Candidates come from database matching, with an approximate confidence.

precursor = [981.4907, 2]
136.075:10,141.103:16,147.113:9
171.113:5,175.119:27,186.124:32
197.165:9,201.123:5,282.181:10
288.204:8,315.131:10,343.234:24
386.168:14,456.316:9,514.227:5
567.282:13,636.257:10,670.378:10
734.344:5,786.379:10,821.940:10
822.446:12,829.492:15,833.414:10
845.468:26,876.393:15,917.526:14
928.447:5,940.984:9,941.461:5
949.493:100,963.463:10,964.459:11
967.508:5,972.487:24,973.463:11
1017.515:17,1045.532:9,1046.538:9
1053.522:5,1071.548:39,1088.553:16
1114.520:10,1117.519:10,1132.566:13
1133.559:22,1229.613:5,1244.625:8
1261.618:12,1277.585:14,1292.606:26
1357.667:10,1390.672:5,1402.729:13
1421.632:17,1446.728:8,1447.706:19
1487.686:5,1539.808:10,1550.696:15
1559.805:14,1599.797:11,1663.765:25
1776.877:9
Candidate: (+57.02)-KLLEEGM(+15.99)AGDNC(+57.02)GLLLR
ID confidence: favoured
Competing matches: K(+57.02)LLEEGM(+15.99)AGDNC(+57.02)GLLLR, outside chance
Positional isomers that this scan does not fully resolve.
Fragment matches for the leading candidate:
175.119 y1
186.124 b1
282.181 b2-NH3
288.204 y2
670.378 b5
845.468 y7
928.447 b8-NH3
949.493 p-CH4SO++
972.487 p-H2O++
1017.515 y9
1053.522 b10-CH4SO
1088.553 y10
1117.519 b10
1292.606 y12
1550.696 y14
1663.765 y15
1776.877 y16

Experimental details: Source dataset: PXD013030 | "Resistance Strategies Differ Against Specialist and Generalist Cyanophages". Conditions of this sample: organism: Synechococcus; treatment: cyanophage infection. Proteins were cut into peptides with trypsin. The peptide ions were fragmented by HCD; the mass spectrometer was Q Exactive.